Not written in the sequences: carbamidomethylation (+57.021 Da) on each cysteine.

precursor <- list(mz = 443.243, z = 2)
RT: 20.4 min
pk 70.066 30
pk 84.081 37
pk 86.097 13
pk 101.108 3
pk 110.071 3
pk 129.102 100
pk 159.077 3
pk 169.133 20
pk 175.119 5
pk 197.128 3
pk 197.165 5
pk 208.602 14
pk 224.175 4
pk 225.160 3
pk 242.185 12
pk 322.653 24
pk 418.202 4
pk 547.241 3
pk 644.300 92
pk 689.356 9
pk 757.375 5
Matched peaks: 70.066 = imm(P), 84.081 = imm(K-NH3), 86.097 = imm(L/I), 101.108 = a1, 175.119 = y1, 224.175 = b2-H2O, 225.160 = b2-NH3, 242.185 = b2, 322.653 = y5++, 418.202 = y3, 547.241 = y4, 644.300 = y5, 757.375 = y6
Potential peptides: {"KLPENER": "high, 99%"}
Modified residues: none; Elemental formula: C37H64N12O13; Theoretical neutral mass: 884.4716 Da; Matched intensity: 60%; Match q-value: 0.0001; Species: Amycolatopsis mediterranei; Measured neutral mass: 884.471 Da

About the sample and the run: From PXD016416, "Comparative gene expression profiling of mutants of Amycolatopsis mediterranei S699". Source species: Amycolatopsis mediterranei S699. Sample conditions: material: cells. Proteolysis: trypsin. Mass spectrometer used: Q Exactive.